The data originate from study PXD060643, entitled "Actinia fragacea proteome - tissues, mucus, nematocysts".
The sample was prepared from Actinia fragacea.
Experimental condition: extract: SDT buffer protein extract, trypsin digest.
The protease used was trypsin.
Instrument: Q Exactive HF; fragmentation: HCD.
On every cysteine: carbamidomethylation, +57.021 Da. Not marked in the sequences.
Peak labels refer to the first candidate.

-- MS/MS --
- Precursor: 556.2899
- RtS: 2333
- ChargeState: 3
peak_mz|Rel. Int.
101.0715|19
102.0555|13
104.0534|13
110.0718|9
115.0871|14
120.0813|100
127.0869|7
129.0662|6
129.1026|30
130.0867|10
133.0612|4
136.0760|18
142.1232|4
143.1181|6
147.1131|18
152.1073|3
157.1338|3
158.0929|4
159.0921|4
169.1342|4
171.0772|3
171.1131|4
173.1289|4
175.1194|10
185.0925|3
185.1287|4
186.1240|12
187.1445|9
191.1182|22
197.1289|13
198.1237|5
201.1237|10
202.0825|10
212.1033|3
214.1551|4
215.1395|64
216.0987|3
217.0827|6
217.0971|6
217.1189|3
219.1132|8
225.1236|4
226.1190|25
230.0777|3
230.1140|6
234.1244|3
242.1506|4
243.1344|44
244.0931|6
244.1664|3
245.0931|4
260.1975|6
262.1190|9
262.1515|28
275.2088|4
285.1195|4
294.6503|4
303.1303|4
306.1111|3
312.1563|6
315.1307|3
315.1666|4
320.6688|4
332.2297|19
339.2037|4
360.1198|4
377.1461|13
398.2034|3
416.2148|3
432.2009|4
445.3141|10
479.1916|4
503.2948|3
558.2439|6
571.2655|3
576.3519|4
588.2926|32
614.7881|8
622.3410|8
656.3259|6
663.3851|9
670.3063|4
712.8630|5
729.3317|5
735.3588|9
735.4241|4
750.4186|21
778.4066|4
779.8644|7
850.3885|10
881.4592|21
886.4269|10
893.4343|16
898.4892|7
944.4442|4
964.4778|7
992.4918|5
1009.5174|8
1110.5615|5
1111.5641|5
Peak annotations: 101.0715: immonium Q | 102.0555: immonium E | 104.0534: immonium M | 129.1026: y1-H2O | 130.0867: y1-NH3 | 147.1131: y1 | 215.1395: a2 | 225.1236: b2-H2O | 243.1344: b2 | 275.2088: y2 | 285.1195: internal SNT-H2O | 303.1303: internal SNT | 306.1111: internal MSS | 315.1666: internal LSN | 332.2297: y3 | 416.2148: internal LSNT | 445.3141: y4 | 576.3519: y5 | 656.3259: y12^2+ | 663.3851: y6 | 712.8630: y13^2+ | 750.4186: y7 | 881.4592: y8 | 992.4918: y9-NH3 | 1009.5174: y9 | 1110.5615: y10 | 1111.5641: y10 iso1
Candidate sequences:
1. LELSNTQMSSMIGKK - 99%
PTMs: none
Molecular formula: C69H123N19O24S2
Monoisotopic mass: 1665.8430 Da
Precursor mass error: +2.9 ppm
Bonds covered: 12 of 14
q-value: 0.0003
Protein: Tropomodulin-1-like (LOC116299878, A0A6P8IEN3)
Position in protein: 236-250
Precursor neutral mass: 1665.848 Da
Order not fixed by the main ion series: L1-E2, S4-N5